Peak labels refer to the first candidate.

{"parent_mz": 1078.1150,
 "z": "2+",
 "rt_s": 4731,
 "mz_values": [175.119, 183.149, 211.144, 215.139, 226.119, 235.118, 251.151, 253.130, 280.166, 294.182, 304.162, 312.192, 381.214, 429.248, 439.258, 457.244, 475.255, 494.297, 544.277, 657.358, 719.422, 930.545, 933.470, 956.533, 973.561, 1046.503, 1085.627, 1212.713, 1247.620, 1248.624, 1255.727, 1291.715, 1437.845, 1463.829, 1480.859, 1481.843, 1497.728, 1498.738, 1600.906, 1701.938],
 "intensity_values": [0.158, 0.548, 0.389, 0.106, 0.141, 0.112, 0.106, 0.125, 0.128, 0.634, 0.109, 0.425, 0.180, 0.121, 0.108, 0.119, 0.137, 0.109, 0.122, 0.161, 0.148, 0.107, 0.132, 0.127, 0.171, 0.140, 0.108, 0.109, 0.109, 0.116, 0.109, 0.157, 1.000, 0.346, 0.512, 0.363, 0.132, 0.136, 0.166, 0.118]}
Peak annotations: none made
Match: none found
Neutral mass: 2154.215 Da

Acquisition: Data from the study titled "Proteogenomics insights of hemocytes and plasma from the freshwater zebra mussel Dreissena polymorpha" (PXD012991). Source species: Dreissena polymorpha. Proteolysis was carried out with trypsin. Instrument for these spectra: Q Exactive.